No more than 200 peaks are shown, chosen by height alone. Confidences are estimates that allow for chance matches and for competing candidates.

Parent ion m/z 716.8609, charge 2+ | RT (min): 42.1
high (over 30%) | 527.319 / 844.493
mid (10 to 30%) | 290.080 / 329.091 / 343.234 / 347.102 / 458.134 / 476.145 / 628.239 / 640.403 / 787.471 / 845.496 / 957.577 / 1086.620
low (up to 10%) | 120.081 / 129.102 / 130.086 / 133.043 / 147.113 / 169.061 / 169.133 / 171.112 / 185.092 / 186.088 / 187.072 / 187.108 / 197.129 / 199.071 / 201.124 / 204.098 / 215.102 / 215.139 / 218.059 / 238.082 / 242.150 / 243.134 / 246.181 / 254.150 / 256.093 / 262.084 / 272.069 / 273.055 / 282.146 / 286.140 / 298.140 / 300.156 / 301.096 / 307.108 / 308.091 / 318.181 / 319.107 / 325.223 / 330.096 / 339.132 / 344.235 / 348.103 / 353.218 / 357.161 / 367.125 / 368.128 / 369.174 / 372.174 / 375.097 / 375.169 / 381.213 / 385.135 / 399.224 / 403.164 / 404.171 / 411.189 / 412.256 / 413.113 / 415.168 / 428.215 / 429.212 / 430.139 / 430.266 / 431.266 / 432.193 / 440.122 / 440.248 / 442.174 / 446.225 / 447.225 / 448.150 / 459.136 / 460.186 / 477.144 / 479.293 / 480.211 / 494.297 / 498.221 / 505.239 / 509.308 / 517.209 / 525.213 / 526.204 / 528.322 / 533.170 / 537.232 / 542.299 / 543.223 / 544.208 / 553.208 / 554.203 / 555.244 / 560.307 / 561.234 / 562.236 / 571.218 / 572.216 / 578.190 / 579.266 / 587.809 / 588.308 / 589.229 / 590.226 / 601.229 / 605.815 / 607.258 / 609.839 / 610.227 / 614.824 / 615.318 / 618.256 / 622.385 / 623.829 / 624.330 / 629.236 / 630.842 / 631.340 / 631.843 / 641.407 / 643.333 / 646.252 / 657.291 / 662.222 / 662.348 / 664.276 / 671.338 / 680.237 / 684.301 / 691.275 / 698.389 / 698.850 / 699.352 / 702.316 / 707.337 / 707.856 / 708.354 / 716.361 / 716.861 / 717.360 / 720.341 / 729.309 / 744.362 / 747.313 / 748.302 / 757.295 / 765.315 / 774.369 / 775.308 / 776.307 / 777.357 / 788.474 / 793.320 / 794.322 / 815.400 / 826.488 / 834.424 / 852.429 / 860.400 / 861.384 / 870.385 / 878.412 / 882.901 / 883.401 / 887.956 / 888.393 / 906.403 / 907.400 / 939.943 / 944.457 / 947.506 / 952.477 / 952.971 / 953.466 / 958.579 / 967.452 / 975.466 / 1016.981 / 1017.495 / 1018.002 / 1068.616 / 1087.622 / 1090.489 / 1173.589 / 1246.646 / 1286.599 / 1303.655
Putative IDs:
1. EGC[Carbamidomethyl]EIGFIPSPVK	near certain
Modified residues: carbamidomethylation on C3; Formula: C64H101N15O20S; Backbone bonds with an ion: 11 of 12; Precursor neutral mass: 1431.707 Da; Residues whose order the peaks leave open: E1-G2
Labelled peaks: immonium F at 120.081 | y1-H2O at 129.102 | y1-NH3 at 130.086 | immonium C(cam) at 133.043 | y1 at 147.113 | b2-H2O at 169.061 | internal PV-CO at 169.133 | internal IG at 171.112 | internal PS at 185.092 | b2 at 187.072 | internal PV at 197.129 | internal EI-CO at 215.139 | internal GC[Carbamidomethyl] at 218.059 | internal EI at 243.134 | y2 at 246.181 | internal C[Carbamidomethyl]E-CO at 262.084 | internal C[Carbamidomethyl]E-H2O at 272.069 | internal PSP at 282.146 | internal C[Carbamidomethyl]E at 290.080 | internal EIG at 300.156 | internal IGF at 318.181 | a3 at 319.107 | y3-H2O at 325.223 | b3-H2O at 329.091 | b3-H2O isotope at 330.096 | y3 at 343.234 | y3 isotope at 344.235 | b3 at 347.102 | b3 isotope at 348.103 | internal PSPV at 381.213 | internal C[Carbamidomethyl]EI at 403.164 | internal C[Carbamidomethyl]EI isotope at 404.171 | y4-H2O at 412.256 | y4 at 430.266 | internal IGFI at 431.266 | internal EIGF at 447.225 | a4 at 448.150 | b4-H2O at 458.134 | b4-H2O isotope at 459.136 | internal GC[Carbamidomethyl]EI at 460.186 | b4 at 476.145 | b4 isotope at 477.144 | y9^2+ at 479.293 | y5-H2O at 509.308 | y5 at 527.319 | y5 isotope at 528.322 | a5 at 561.234 | a5 isotope at 562.236 | b5-H2O at 571.218 | b5-H2O isotope at 572.216 | b5 at 589.229 | y11-H2O^2+ at 614.824 | y11-NH3^2+ at 615.318 | a6 at 618.256 | y11^2+ at 623.829 | y11^2+ isotope at 624.330 | b6-H2O at 628.239 | y6 at 640.403 | y6 isotope at 641.407 | y12-H2O^2+ at 643.333 | b6 at 646.252 | precursor-H2O^2+ at 707.856 | precursor-H2O^2+ isotope at 708.354 | precursor^2+ at 716.861 | precursor^2+ isotope at 717.360 | b7-H2O at 775.308 | b7-H2O isotope at 776.307 | y7 at 787.471 | y7 isotope at 788.474 | b7 at 793.320 | b7 isotope at 794.322 | y8-H2O at 826.488 | y8 at 844.493 | y8 isotope at 845.496 | a8 at 878.412 | b8-H2O at 888.393 | b8 at 906.403 | b8 isotope at 907.400 | y9 at 957.577 | y9 isotope at 958.579 | y10-H2O at 1068.616 | y10 at 1086.620 | y10 isotope at 1087.622 | b10 at 1090.489 | y11 at 1246.646 | b12 at 1286.599

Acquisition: Sample conditions: run type: standard. Fragmentation | HCD. These are synthetic peptides, not a digest.